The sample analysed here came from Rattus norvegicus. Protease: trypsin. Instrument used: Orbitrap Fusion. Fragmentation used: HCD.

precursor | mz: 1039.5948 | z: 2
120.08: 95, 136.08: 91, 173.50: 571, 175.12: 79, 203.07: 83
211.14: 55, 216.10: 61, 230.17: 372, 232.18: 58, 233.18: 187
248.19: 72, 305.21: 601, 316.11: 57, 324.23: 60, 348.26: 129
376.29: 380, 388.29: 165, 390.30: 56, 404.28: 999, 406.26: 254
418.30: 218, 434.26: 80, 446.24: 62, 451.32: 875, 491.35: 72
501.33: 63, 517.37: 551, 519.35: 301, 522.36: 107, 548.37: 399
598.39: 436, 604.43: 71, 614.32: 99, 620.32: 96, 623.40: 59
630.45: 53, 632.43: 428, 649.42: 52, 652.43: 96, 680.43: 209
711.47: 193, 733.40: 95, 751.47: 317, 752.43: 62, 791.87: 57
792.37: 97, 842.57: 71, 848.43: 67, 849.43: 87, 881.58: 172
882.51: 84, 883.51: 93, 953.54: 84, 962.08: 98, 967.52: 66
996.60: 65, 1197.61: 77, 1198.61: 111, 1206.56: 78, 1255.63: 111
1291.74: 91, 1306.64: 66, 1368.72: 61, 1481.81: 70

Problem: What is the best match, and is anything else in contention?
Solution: (tmtpro)-VIYAMAEDGLLFK(tmtpro)
Assignment confidence: 99%
Competing matches: none in contention

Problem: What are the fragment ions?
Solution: 120.08 is immonium F | 136.08 is immonium Y | 305.21 is intact tag | 316.11 is internal AED | 376.29 is a1 | 404.28 is b1 | 451.32 is y1 | 517.37 is b2 | 598.39 is y2 | 652.43 is a3 | 680.43 is b3 | 711.47 is y3 | 751.47 is b4 | 881.58 is y5 | 882.51 is b5 | 883.51 is b5 isotope | 953.54 is b6 | 996.60 is y6 | 1197.61 is b8 | 1198.61 is b8 isotope